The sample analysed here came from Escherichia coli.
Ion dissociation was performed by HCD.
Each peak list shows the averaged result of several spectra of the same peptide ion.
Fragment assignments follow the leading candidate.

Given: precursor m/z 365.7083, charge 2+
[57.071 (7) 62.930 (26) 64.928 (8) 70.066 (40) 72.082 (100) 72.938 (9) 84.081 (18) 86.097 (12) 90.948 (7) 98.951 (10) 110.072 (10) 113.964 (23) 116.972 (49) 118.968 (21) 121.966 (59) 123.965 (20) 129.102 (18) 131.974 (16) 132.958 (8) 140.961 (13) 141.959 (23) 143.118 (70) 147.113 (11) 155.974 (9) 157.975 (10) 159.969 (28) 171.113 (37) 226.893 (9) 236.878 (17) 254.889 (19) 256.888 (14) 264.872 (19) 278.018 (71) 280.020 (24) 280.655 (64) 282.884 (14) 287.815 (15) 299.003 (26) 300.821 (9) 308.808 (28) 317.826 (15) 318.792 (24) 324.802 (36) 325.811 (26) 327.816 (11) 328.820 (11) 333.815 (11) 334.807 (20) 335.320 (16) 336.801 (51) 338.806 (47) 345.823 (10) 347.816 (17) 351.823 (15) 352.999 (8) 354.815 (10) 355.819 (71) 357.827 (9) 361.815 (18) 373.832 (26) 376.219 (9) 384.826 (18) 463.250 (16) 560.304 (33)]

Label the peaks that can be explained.
immonium V at 72.082, a2 at 143.118, y5 2+ at 280.655, immonium P at 70.066, b2 at 171.113, y5 at 560.304, y1-H2O at 129.102, immonium K-NH3 at 84.081, y4 at 463.250, y1 at 147.113, y3 at 376.219

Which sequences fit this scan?
VAPSTQK
How sure: secure